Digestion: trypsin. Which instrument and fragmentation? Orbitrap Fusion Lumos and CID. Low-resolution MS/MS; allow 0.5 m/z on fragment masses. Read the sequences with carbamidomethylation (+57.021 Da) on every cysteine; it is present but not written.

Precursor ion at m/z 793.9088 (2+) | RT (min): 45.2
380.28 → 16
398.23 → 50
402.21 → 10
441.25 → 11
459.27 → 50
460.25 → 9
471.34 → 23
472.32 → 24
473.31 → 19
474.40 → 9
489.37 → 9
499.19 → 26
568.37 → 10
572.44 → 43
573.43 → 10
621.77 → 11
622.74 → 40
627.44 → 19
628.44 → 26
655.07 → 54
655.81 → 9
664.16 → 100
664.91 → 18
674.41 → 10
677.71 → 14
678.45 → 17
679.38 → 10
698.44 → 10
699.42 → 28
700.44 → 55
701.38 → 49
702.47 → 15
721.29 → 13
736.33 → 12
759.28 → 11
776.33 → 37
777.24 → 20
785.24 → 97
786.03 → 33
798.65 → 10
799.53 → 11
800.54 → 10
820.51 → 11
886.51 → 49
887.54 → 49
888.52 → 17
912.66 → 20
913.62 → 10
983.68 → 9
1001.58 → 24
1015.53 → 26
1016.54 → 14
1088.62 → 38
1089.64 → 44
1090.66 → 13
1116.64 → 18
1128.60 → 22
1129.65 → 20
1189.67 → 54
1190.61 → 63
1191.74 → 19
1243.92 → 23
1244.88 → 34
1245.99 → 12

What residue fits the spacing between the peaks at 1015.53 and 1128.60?
They sit 113.07 apart, and that matches leucine or isoleucine (L/I) (residue mass 113.08).

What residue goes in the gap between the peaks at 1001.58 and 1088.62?
Peak-to-peak difference 87.04; matches serine (S), residue mass 87.03.

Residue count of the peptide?
Length: 13 residues.

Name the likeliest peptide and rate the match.
FLHTSDWQLGQVR (confident)

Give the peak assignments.
b3-H2O 380.28
b3 398.23
y3 402.21
y4-H2O 441.25
y4 459.27
y4 iso1 460.25
a4 471.34
b5-H2O 568.37
y5 572.44
y5 iso1 573.43
y11(2+) 664.16
y6 700.44
prec-H2O(2+) 785.24
y7 886.51
y8 1001.58
b8 1015.53
b8 iso1 1016.54
y9 1088.62
b9 1128.60
y10 1189.67

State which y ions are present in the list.
y3, y4, y5, y6, y7, y8, y9, y10 and y11.

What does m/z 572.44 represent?
m/z 572.44, ion y5, the last 5 residues (LGQVR), charge 1+.

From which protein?
Nuclease SbcCD subunit D (H641_02803, U1GLA4), residues 4 to 16.